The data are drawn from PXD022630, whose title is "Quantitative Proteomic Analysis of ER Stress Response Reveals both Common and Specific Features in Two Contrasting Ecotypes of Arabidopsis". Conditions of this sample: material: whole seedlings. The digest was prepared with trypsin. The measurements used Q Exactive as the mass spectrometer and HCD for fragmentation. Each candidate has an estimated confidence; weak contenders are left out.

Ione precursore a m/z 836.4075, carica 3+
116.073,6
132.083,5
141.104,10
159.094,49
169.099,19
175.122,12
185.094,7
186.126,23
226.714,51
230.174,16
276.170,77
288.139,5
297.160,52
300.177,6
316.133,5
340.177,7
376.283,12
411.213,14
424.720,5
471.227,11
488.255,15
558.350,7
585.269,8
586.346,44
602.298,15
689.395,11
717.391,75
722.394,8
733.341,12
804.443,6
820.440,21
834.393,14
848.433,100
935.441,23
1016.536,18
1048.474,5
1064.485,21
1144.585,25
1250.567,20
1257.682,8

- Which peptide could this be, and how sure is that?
  1) [+229.1629]-GLGEMMPAQLWETTMNPDTR (high)

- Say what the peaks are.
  [(141.104, "internal-PA-CO"), (159.094, "immonium W"), (169.099, "internal-PA"), (175.122, "y1"), (230.174, "whole tag"), (276.170, "y2"), (288.139, "internal-WE-CO"), (297.160, "internal-PAQ"), (300.177, "internal-LW"), (316.133, "internal-WE"), (471.227, "y4-NH3"), (488.255, "y4"), (558.350, "a4"), (585.269, "y5-NH3"), (586.346, "b4"), (602.298, "y5"), (689.395, "a5"), (717.391, "b5"), (733.341, "y6"), (820.440, "a6"), (834.393, "y7"), (848.433, "b6"), (935.441, "y8"), (1016.536, "b8"), (1064.485, "y9"), (1144.585, "b9"), (1250.567, "y10"), (1257.682, "b10")]

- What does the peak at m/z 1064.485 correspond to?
  m/z 1064.485 represents y9, namely the last 9 residues (ETTMNPDTR), charge 1+.